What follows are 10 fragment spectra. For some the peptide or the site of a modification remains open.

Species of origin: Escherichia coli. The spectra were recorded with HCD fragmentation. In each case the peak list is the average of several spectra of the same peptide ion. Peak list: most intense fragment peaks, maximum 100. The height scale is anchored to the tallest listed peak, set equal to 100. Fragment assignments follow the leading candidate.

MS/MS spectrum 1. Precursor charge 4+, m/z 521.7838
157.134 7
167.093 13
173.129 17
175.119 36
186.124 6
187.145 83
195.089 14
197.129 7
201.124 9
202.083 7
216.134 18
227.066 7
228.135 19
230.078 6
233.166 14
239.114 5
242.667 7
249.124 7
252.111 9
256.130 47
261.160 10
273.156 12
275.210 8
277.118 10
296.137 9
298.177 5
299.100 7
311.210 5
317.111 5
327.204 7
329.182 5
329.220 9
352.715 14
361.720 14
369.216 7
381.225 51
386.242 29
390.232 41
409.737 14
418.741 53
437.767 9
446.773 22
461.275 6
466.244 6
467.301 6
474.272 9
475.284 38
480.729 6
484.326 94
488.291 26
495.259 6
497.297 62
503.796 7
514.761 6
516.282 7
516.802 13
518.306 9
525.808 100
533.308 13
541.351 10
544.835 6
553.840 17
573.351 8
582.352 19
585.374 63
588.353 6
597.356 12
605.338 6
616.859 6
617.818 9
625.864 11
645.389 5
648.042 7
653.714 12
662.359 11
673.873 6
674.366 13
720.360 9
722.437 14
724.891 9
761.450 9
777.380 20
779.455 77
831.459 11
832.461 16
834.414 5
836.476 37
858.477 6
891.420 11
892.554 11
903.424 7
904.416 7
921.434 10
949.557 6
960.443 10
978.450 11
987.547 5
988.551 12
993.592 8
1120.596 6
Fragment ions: 167.093 -> internal GH-CO, 173.129 -> internal SL-CO, 175.119 -> y1, 195.089 -> internal GH, 201.124 -> internal SL, 202.083 -> internal NS, 230.078 -> internal DN, 233.166 -> internal IF-CO, 239.114 -> internal HT, 242.667 -> y4++, 249.124 -> internal FE-CO, 256.130 -> b2-NH3, 261.160 -> internal IF, 273.156 -> b2, 277.118 -> internal FE, 296.137 -> internal GHT, 299.100 -> internal DNS-H2O, 317.111 -> internal DNS, 352.715 -> y6-H2O++, 361.720 -> y6++, 369.216 -> b3-NH3, 381.225 -> y7-H2O++, 386.242 -> b3, 390.232 -> y7++, 437.767 -> y8-H2O++, 446.773 -> y8++, 467.301 -> y4-NH3, 480.729 -> b8-H2O++, 484.326 -> y4, 488.291 -> y9-H2O++, 497.297 -> y9++, 516.282 -> b4-NH3, 518.306 -> internal KIFE, 533.308 -> b4, 544.835 -> y10-H2O++, 553.840 -> y10++, 585.374 -> y5, 588.353 -> y11-H2O++, 597.356 -> y11++, 662.359 -> b5, 722.437 -> y6, 761.450 -> y7-H2O, 777.380 -> b6, 779.455 -> y7, 891.420 -> b7, 960.443 -> b8-H2O, 978.450 -> b8, 993.592 -> y9
Leading candidate: (+57.02)-SKIFEDNSLTIGHTPLVR
Reliability: tentative, 60%
Lower-ranked matches: SK(+57.02)IFEDNSLTIGHTPLVR [doubtful, 35%]

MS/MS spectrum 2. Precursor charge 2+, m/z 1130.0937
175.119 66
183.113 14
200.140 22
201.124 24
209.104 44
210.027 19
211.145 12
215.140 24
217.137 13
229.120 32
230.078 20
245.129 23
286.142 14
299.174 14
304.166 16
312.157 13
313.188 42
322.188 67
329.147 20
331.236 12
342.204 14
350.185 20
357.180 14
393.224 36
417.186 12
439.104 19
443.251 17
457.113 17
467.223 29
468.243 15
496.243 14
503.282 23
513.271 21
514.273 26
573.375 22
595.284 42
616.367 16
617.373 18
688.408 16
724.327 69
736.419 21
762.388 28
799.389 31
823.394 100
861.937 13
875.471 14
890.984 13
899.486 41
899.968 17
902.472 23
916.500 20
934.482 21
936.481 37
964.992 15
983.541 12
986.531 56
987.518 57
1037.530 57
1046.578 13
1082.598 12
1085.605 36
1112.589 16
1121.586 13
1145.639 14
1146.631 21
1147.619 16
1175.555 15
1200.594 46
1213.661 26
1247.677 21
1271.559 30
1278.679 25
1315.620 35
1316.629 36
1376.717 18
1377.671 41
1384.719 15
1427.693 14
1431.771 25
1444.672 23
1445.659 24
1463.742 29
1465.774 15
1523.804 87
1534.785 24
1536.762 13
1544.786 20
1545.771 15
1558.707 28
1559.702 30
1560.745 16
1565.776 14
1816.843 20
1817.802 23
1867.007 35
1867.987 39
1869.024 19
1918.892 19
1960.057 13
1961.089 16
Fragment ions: 183.113 -> b2-H2O, 200.140 -> y2-H2O, 201.124 -> b2, 331.236 -> y3, 762.388 -> y7, 875.471 -> y8, 899.486 -> b16++, 934.482 -> b8, 964.992 -> b17++, 1121.586 -> prec-NH3++, 1146.631 -> b10, 1147.619 -> b10 13C, 1247.677 -> b11, 1384.719 -> b12, 1523.804 -> y14-H2O
Leading candidate: ISFVDRSEVLTHIGNEMLAK
Reliability: fairly confident, 90%
Lower-ranked matches: -
Calculated monoisotopic mass: 2258.1729 Da

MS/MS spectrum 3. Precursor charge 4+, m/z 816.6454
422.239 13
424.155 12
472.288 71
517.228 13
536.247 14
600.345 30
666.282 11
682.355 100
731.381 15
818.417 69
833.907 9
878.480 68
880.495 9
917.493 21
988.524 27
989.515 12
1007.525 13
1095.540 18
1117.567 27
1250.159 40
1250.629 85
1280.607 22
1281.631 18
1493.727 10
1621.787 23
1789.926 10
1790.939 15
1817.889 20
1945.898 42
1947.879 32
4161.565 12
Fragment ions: 472.288 -> y4, 600.345 -> y5, 731.381 -> y6, 818.417 -> y7, 917.493 -> y8, 988.524 -> y9, 989.515 -> y9 13C, 1117.567 -> y10
Leading candidate: VSVEEFSPSIAREIYEM(+15.99)YEAVSMQPSLR
Reliability: fairly confident, 90%
Lower-ranked matches: -
Calculated monoisotopic mass: 3262.5526 Da

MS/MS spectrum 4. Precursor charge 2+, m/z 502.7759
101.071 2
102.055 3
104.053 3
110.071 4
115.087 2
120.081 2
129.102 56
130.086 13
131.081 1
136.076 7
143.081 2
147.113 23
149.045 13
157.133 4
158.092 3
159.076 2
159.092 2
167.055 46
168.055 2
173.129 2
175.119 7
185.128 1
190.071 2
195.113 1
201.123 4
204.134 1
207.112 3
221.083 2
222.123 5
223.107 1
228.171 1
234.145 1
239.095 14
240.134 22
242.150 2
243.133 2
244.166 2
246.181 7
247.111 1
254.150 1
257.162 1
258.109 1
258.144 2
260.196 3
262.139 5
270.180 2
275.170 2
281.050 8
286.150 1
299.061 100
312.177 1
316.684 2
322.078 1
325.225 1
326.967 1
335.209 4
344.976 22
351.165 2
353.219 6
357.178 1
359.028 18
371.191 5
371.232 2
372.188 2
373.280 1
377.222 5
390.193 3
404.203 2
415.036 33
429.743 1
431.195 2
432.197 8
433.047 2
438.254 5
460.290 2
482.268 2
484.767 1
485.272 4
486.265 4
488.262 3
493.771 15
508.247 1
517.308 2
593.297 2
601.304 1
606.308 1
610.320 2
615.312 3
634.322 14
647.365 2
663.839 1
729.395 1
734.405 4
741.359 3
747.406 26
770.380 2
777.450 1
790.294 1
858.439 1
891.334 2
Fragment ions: 101.071 -> immonium Q, 102.055 -> a1, 104.053 -> immonium M, 129.102 -> y1-H2O, 130.086 -> y1-NH3, 147.113 -> y1, 228.171 -> y2-H2O, 240.134 -> b2-H2O, 246.181 -> y2, 258.144 -> b2, 353.219 -> b3-H2O, 371.191 -> internal LEQ, 371.232 -> b3, 372.188 -> internal LEQ 13C, 377.222 -> y3, 429.743 -> y7-NH3++, 438.254 -> y7++, 493.771 -> prec-H2O++, 610.320 -> b5-H2O, 634.322 -> y5, 729.395 -> y6-H2O, 741.359 -> b6-H2O, 747.406 -> y6, 858.439 -> b7
Leading candidate: EKLEQMVK
Reliability: confident, 99%
Lower-ranked matches: -
Calculated monoisotopic mass: 1003.5372 Da

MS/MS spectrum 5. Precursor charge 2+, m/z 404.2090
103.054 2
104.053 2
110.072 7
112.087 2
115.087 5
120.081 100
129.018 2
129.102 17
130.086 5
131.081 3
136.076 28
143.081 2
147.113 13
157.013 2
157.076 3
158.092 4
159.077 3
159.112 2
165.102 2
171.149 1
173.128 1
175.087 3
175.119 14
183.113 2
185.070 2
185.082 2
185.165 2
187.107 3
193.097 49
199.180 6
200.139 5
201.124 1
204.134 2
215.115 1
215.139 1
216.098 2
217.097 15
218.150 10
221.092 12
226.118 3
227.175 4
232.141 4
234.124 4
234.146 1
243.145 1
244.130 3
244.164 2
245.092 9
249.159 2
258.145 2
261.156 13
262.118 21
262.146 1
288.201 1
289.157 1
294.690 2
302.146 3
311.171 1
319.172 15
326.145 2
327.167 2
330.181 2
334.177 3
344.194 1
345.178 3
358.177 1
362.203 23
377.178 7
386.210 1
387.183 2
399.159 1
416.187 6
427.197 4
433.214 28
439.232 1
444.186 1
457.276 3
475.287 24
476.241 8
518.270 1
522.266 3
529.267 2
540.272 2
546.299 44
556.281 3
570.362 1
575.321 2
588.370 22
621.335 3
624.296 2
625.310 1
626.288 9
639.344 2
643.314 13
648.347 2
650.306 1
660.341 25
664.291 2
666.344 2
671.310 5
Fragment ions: 112.087 -> immonium R-NH3, 120.081 -> immonium F, 158.092 -> y1-NH3, 175.119 -> y1, 215.115 -> y2-NH3, 232.141 -> y2, 234.124 -> a2, 245.092 -> b2-NH3, 262.118 -> b2, 302.146 -> y3-NH3, 319.172 -> y3, 358.177 -> b3-NH3, 416.187 -> y4-NH3, 433.214 -> y4, 529.267 -> y5-NH3, 546.299 -> y5, 643.314 -> y6-NH3, 660.341 -> y6
Leading candidate: FNLNSGR
Reliability: confident, 99%
Lower-ranked matches: -
Calculated monoisotopic mass: 806.4035 Da

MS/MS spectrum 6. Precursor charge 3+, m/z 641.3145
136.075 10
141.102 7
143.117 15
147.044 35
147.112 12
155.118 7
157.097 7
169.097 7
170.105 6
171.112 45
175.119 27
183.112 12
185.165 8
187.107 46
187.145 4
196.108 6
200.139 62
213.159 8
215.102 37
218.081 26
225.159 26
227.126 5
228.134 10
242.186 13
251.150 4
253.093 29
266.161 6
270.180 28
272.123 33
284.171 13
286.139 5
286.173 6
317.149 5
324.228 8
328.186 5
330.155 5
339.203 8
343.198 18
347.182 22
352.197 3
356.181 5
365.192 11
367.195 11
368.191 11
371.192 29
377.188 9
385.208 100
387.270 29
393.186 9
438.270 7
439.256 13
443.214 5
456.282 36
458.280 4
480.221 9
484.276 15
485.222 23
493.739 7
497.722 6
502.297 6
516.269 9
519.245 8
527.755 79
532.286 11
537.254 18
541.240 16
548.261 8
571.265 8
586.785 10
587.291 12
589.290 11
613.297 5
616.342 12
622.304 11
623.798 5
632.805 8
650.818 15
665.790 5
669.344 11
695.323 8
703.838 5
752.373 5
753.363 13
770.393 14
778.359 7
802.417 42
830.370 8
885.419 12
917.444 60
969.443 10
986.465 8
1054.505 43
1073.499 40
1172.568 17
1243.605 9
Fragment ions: 136.075 -> immonium Y, 143.117 -> a2, 147.112 -> y1, 171.112 -> b2, 242.186 -> a3, 266.161 -> y2-H2O, 270.180 -> b3, 272.123 -> internal GVD, 284.171 -> y2, 367.195 -> b4-H2O, 368.191 -> y3-NH3, 377.188 -> y6-NH3++, 385.208 -> b4, 443.214 -> y7++, 485.222 -> y8-NH3++, 493.739 -> y8++, 516.269 -> b5, 532.286 -> y4, 537.254 -> y9++, 586.785 -> y10++, 587.291 -> y10++ 13C, 613.297 -> y11-H2O++, 622.304 -> y11++, 669.344 -> y5, 695.323 -> y12-NH3++, 703.838 -> y12++, 753.363 -> y6-NH3, 770.393 -> y6, 885.419 -> y7, 969.443 -> y8-NH3, 986.465 -> y8, 1073.499 -> y9, 1172.568 -> y10, 1243.605 -> y11
Leading candidate: LGVDV(+31.99)YAVSTDTHFTHK
Reliability: confident, 99%
Lower-ranked matches: -
Calculated monoisotopic mass: 1920.9218 Da

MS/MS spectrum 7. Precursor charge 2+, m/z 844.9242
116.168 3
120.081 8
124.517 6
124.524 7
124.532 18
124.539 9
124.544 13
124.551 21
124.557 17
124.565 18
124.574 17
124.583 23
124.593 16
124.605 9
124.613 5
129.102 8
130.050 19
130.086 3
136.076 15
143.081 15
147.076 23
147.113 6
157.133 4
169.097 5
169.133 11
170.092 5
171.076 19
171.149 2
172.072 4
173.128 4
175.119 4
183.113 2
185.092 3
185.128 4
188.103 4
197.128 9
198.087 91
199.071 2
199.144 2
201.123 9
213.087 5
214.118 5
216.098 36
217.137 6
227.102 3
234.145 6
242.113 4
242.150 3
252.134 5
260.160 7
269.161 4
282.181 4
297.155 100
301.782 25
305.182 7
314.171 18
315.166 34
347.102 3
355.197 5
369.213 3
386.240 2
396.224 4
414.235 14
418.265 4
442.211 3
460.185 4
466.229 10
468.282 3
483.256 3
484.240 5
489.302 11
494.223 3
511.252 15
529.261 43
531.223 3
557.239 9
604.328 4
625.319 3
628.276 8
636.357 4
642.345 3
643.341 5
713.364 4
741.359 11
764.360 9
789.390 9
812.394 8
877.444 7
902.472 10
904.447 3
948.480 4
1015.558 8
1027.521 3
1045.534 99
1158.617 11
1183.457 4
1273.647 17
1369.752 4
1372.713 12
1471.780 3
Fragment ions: 129.102 -> y1-H2O, 130.086 -> y1-NH3, 147.113 -> y1, 199.071 -> b2-H2O, 234.145 -> y2, 305.182 -> y3, 418.265 -> y4, 466.229 -> y9-H2O++, 489.302 -> y5, 604.328 -> y6, 625.319 -> b6-H2O
Leading candidate: (+58.01)-GTVVDIPALC(+58.01)DALASK
Reliability: fairly confident, 90%
Lower-ranked matches: -
Calculated monoisotopic mass: 1687.8339 Da

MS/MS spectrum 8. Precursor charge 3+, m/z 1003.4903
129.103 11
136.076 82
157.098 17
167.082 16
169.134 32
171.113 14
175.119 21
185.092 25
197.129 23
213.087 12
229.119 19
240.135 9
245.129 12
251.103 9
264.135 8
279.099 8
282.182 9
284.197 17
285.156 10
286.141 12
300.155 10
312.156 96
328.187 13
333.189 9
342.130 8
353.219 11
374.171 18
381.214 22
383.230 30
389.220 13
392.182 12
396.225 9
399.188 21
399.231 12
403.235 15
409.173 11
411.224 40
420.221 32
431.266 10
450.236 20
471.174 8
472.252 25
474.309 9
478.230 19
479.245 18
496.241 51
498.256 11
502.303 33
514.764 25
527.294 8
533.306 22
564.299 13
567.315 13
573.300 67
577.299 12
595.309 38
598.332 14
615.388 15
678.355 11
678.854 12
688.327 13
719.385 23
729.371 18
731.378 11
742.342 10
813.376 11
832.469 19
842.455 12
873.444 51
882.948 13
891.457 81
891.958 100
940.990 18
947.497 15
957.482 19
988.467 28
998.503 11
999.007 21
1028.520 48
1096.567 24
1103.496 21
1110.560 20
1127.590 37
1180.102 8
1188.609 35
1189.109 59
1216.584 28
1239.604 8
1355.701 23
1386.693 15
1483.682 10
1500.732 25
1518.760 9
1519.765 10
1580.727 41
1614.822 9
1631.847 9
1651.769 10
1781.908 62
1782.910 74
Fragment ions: 136.076 -> immonium Y, 171.113 -> b2, 175.119 -> y1, 284.197 -> b3, 333.189 -> y3, 420.221 -> y4, 431.266 -> b4, 474.309 -> a5, 502.303 -> b5, 533.306 -> y5, 615.388 -> b6, 719.385 -> y6, 742.342 -> y12++, 832.469 -> y7, 947.497 -> y8, 1110.560 -> y9, 1239.604 -> y10, 1483.682 -> y12, 1580.727 -> y13, 1651.769 -> y14
Leading candidate: AVIFALPF(+0.98)EPAAEAPDEEYDLWLSTGR
Reliability: confident, 99%
Lower-ranked matches: -
Calculated monoisotopic mass: 3007.4491 Da

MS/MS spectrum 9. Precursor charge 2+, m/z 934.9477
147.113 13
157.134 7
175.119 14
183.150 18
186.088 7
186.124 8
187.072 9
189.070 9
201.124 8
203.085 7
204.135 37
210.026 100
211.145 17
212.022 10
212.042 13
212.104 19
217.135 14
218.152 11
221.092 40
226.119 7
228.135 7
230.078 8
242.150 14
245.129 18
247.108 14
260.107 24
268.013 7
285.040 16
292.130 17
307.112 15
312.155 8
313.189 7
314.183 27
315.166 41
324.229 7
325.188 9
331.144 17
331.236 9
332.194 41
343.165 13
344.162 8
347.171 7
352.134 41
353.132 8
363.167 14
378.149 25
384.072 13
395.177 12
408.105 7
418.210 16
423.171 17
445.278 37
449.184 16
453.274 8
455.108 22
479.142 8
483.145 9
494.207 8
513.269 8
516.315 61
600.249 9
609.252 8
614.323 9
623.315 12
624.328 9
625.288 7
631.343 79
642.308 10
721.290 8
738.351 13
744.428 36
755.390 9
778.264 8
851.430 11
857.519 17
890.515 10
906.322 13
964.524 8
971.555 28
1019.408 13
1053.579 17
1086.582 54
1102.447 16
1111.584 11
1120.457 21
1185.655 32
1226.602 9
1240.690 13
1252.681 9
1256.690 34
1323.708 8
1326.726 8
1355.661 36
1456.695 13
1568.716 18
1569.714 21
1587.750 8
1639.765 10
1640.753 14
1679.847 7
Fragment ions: 147.113 -> y1, 186.124 -> y2-H2O, 203.085 -> b2-H2O, 204.135 -> y2, 221.092 -> b2, 313.189 -> internal ALQ, 314.183 -> y3-H2O, 315.166 -> y3-NH3, 332.194 -> y3, 343.165 -> internal DNL, 445.278 -> y4, 516.315 -> y5, 614.323 -> y6-NH3, 631.343 -> y6, 744.428 -> y7, 857.519 -> y8, 971.555 -> y9, 1086.582 -> y10, 1185.655 -> y11, 1256.690 -> y12
Leading candidate: YGM(+15.99)AACAVDNLIDALQGK
Reliability: confident, 98%
Lower-ranked matches: -
Calculated monoisotopic mass: 1867.8808 Da

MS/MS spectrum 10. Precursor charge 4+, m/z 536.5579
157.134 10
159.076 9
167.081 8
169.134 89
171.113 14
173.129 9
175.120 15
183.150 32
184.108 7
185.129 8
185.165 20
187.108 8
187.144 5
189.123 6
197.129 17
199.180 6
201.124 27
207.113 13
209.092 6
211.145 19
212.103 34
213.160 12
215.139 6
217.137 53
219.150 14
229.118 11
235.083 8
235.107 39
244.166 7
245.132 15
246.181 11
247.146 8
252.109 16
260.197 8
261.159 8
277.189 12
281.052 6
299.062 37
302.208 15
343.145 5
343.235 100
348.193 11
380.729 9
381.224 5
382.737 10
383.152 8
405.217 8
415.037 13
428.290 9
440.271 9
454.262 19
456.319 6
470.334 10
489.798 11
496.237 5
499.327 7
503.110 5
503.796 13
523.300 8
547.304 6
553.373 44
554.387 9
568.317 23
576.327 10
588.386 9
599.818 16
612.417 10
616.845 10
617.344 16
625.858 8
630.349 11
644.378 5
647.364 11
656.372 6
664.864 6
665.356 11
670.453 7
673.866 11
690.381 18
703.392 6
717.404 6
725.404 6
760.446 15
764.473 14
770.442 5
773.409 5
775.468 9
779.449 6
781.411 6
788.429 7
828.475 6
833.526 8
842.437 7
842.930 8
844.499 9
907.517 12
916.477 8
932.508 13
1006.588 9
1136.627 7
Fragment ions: 217.137 -> a2, 245.132 -> b2, 246.181 -> y2, 277.189 -> y5++, 343.235 -> y3, 382.737 -> y7++, 456.319 -> y4, 553.373 -> y5, 576.327 -> b9++, 617.344 -> b10-NH3++, 625.858 -> b10++, 647.364 -> internal PLH(+57.02)NK, 690.381 -> b11++, 760.446 -> internal PLH(+57.02)NKL, 764.473 -> y7
Leading candidate: LMPLH(+57.02)NKLFVEPNPIPVK
Reliability: tentative, 55%
Lower-ranked matches: LMPLHNK(+57.02)LFVEPNPIPVK [doubtful, 20%]